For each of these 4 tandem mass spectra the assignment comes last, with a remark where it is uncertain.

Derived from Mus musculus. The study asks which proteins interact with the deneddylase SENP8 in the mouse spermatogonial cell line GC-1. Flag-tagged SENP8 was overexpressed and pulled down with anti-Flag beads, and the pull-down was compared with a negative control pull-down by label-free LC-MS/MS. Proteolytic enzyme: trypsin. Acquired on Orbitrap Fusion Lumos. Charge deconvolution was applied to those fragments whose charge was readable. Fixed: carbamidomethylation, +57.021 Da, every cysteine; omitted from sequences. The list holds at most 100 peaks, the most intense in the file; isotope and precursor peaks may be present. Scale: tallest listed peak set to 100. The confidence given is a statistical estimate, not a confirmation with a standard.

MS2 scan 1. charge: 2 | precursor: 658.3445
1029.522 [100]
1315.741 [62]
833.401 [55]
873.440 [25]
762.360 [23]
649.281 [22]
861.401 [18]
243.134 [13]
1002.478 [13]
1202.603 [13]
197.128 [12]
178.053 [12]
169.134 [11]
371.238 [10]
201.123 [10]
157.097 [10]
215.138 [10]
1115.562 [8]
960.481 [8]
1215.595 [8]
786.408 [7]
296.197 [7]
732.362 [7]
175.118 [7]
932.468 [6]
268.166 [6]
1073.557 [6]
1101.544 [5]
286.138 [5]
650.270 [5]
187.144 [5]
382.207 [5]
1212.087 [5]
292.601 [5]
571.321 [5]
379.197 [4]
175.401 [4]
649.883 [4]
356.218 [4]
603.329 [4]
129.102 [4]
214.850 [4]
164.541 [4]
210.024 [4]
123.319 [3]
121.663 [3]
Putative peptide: ISLESSQAEPVR
Assignment confidence: 98%
Competing matches: n/a
Molecular formula: C55H94N16O21; Precursor mass error: -2.7 ppm; Observed mass: 1314.674 Da
Peak labels: 873.440 (y8); 1002.478 (y9); 1202.603 (y11); 371.238 (y3); 201.123 (b2); 1115.562 (y10); 786.408 (y7); 296.197 (b3-H2O); 175.118 (y1); 571.321 (y5)

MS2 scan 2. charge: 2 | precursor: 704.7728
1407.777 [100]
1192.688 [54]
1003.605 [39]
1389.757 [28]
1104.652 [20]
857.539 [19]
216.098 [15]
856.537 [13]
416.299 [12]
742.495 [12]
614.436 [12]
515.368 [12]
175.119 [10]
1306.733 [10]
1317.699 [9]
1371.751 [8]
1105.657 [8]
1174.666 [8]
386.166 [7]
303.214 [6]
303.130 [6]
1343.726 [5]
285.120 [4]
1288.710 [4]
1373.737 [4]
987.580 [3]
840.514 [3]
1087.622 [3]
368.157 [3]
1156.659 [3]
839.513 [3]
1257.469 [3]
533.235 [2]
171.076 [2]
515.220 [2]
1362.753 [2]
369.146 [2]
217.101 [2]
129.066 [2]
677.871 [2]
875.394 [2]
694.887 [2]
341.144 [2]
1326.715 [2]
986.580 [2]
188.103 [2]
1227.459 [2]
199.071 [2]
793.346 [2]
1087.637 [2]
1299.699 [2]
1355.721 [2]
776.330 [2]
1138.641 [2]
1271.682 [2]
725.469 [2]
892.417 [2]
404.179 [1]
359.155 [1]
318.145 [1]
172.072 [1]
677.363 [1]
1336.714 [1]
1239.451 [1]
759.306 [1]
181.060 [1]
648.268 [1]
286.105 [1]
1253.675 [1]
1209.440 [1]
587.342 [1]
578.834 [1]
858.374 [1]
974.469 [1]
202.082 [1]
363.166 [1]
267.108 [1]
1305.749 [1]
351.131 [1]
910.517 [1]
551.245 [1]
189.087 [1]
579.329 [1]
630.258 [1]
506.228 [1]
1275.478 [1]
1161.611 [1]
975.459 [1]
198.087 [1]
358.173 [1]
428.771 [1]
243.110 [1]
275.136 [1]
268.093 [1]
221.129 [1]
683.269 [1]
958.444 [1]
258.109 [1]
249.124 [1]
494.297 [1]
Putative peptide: no peptide assigned
Observed mass: 1407.531 Da

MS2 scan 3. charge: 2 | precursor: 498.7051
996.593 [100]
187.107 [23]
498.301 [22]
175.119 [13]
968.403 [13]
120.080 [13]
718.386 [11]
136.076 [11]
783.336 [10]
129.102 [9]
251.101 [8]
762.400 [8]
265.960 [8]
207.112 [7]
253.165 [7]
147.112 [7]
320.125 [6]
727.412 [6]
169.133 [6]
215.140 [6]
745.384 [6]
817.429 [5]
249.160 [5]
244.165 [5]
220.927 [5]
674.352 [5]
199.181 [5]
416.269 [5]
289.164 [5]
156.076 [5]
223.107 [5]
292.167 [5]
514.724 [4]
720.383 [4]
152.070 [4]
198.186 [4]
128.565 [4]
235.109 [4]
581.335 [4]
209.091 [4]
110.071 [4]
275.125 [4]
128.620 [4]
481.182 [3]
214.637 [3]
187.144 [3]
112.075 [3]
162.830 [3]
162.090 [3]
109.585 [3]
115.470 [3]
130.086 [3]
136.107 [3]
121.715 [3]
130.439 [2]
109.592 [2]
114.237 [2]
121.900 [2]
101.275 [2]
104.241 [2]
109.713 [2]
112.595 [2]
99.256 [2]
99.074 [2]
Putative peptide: no reliable match
Observed mass: 995.396 Da

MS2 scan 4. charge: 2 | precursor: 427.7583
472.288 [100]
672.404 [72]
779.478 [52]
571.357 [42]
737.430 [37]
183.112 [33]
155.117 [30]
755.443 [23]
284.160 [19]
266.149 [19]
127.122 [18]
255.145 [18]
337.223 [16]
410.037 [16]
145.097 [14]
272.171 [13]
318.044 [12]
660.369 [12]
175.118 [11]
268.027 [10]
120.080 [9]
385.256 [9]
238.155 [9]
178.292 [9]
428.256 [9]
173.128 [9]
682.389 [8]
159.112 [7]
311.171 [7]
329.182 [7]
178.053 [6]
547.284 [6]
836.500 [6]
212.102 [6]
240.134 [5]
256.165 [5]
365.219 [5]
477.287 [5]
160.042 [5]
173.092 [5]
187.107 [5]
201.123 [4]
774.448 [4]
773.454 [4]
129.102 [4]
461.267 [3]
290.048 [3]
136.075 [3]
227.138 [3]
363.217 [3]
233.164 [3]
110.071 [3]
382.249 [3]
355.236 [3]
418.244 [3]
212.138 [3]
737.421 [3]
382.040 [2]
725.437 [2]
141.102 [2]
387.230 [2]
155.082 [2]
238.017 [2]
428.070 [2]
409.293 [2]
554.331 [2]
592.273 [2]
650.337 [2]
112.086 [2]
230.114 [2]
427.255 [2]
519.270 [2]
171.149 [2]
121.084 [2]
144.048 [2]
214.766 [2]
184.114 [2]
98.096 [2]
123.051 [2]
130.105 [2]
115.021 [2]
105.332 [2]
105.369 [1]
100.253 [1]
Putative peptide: VSPVLSPR
Assignment confidence: 45%
Competing matches: something else 55%
Observed mass: 853.502 Da
Peak labels: 472.288 (y4); 571.357 (y5); 737.430 (y7-H2O); 755.443 (y7); 284.160 (b3); 266.149 (b3-H2O); 255.145 (y2-NH3); 272.171 (y2); 175.118 (y1); 159.112 (a2); 256.165 (a3); 365.219 (b4-H2O); 187.107 (b2); 554.331 (y5-NH3); 112.086 (imm(R-NH3))